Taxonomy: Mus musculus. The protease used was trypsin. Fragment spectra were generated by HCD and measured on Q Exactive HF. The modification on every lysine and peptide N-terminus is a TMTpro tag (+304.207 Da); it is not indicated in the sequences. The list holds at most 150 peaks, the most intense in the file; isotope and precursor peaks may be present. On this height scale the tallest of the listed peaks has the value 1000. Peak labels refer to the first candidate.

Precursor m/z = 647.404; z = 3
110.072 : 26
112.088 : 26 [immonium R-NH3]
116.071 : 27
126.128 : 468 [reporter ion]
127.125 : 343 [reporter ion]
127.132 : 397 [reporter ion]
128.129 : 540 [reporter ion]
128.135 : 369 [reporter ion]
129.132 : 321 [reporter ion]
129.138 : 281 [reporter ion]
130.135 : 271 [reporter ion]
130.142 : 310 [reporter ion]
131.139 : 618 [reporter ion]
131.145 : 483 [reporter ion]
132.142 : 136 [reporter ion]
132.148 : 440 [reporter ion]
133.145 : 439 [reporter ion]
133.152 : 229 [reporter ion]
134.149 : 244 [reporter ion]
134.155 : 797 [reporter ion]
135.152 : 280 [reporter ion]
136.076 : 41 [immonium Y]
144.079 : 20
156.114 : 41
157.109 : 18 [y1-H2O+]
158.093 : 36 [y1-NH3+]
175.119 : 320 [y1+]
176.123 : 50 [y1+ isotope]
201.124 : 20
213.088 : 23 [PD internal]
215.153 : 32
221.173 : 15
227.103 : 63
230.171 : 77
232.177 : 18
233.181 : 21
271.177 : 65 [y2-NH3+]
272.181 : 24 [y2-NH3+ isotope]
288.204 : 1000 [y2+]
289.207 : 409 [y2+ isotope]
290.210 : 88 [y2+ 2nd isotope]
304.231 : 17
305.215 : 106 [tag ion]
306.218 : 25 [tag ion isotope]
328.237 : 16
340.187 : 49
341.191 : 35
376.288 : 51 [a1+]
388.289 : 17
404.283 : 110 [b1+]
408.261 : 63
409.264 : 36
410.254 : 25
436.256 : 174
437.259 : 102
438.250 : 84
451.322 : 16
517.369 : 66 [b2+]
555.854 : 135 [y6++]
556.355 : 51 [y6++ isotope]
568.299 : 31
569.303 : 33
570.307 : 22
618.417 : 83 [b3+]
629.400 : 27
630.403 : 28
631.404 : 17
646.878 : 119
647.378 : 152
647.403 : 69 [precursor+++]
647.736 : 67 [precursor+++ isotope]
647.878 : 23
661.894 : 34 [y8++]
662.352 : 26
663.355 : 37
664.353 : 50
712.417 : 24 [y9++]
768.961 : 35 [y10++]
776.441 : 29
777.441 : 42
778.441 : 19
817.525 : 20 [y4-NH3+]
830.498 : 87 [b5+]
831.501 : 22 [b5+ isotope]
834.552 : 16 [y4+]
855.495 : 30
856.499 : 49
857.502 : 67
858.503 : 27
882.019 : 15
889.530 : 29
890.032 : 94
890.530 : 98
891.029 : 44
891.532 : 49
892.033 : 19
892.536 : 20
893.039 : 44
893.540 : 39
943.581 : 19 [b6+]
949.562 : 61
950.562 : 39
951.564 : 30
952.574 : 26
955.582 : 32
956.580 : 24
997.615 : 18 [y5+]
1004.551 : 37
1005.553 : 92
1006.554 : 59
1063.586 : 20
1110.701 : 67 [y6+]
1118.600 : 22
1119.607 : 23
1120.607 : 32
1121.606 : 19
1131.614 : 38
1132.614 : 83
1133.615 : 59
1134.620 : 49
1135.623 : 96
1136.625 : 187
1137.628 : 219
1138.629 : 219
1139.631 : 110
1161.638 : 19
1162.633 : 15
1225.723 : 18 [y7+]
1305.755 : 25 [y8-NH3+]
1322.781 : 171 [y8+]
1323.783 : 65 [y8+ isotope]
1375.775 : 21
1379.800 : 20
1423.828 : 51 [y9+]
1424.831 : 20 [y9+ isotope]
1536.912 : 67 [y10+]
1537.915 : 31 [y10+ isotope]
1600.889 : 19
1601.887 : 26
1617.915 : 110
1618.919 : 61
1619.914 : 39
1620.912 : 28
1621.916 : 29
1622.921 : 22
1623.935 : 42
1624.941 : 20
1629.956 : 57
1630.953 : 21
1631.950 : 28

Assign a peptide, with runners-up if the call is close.
VLTPDLYNKLR
Confidence: firm, 99%

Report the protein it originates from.
Creatine kinase M-type (Ckm, P07310), residues 33 to 43.

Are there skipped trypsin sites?
1 missed, following K9.

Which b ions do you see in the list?
b1, b2, b3, b5 and b6.